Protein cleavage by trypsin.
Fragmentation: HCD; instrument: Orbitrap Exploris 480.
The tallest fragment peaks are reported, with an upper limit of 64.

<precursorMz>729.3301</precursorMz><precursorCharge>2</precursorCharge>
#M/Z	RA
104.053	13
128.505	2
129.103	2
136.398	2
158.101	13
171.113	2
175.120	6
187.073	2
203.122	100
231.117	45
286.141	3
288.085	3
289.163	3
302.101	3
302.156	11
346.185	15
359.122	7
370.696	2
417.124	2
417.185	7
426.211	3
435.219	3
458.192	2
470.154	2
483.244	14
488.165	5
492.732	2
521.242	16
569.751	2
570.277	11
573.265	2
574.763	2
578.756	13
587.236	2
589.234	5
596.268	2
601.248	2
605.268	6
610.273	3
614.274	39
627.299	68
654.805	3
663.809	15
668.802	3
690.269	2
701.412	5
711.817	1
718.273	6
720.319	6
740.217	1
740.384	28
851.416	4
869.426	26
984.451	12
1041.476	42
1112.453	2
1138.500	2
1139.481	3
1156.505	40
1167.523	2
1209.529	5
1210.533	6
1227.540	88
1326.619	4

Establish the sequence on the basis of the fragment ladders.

Precursor m/z = 729.3301, charge = 2+, neutral mass = 1456.646 Da.

y ions read from the C-terminal end; the starting point is water plus a proton (19.018):
y1 175.120: +156.102 = R
y2 289.163: +114.043 = N
y3 346.185: +57.022 = G
y4 483.244: +137.059 = H
y5 570.277: +87.033 = S
y6 627.299: +57.022 = G
y7 740.384: +113.085 = L/I
y8 869.426: +129.042 = E
y9 984.451: +115.025 = D
y10 1041.476: +57.025 = G
y11 1156.505: +115.029 = D
y12 1227.540: +71.035 = A
y13 1326.619: +99.079 = V
The whole peptide (MH+) lies 131.03 above the last y ion, matching M

b series | from N-terminus | start H+ (1.007):
b2 231.117: +230.110 = a gap that could be E + T, or M + V
b3 302.156: +71.039 = A
b4 417.185: +115.029 = D
b6 589.234: +172.049 = a gap that could be D + G
b7 718.273: +129.039 = E

Peptide: MVADGDEIGSHGNR | calculated mass: 1456.636 Da. Telling L from I takes more than these masses.

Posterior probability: 99%
Peak assignments:
  203.122 a2
  1227.540 y12
  627.299 y6
  231.117 b2
  1041.476 y10
  1156.505 y11
  614.274 y12^2+
  740.384 y7
  869.426 y8
  521.242 y10^2+
  663.809 y13^2+
  346.185 y3
  483.244 y4
  578.756 y11^2+
  104.053 Imm-M
  984.451 y9
  302.156 b3
  570.277 y5
  359.122 internal ADGD
  417.185 b4
  720.319 precursor-H2O^2+
  605.268 y12-H2O^2+
  175.120 y1
  1210.533 y12-H2O isotope
  718.273 b7
  1209.529 y12-H2O
  589.234 b6
  851.416 y8-H2O
  1326.619 y13
  302.101 internal GDE
  610.273 y6-NH3
  435.219 y8^2+
  289.163 y2
  426.211 y8-H2O^2+
  286.141 internal VAD
  1139.481 y11-NH3
  288.085 internal DGD
  654.805 y13-H2O^2+
  187.073 internal AD
  492.732 y9^2+
  370.696 y7^2+
  1138.500 y11-H2O
  569.751 y11-H2O^2+
  171.113 internal VA